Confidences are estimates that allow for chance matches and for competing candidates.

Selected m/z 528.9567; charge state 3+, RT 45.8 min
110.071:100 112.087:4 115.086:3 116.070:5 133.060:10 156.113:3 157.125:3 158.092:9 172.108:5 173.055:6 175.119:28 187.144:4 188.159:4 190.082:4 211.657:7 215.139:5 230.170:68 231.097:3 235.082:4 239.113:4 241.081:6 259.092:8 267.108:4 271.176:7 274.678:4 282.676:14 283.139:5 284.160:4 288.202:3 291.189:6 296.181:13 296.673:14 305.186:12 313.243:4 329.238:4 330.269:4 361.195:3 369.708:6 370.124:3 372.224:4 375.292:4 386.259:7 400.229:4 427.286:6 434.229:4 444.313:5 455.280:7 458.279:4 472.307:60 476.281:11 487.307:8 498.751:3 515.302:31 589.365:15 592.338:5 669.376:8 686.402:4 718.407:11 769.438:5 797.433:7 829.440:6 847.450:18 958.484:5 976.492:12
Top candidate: K[+229.1629]NHEEEISTLR
Match confidence: 50%
Other candidates: [+229.1629]-KNHEEEISTLR (45%)
Same sequence; the site is what is uncertain.
Source protein: Keratin, type I cytoskeletal 19 (KRT19, P08727)
Location: 216-226
Neutral mass: 1583.848 Da
Assigned peaks, taking the likeliest candidate:
110.071  imm H
112.087  imm R-NH3
158.092  y1-NH3
175.119  y1
187.144  int(TL-CO)
215.139  int(TL)
230.170  cleaved tag
231.097  int(EE-CO)
239.113  int(HE-CO)
241.081  int(EE-H2O)
259.092  int(EE)
267.108  int(HE)
271.176  y2-NH3
288.202  y2
296.181  b3-H2O^2
296.673  b3-NH3^2
305.186  b3^2
330.269  a1
361.195  b4-NH3^2
369.708  b4^2
372.224  y3-NH3
434.229  b5^2
444.313  a2
455.280  b2-NH3
472.307  b2
476.281  y4
498.751  b6^2
589.365  y5
592.338  b3-NH3
718.407  y6
829.440  y7-H2O
847.450  y7
958.484  y8-H2O
976.492  y8

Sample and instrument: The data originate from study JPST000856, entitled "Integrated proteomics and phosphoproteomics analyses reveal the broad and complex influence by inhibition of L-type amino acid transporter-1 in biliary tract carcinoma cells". The sample was obtained from Homo sapiens. Experimental condition: strain: KKU-213; material: biliary tract cancer cells; extract: whole proteome. Enzyme used for proteolysis: trypsin. Data acquired on Q Exactive.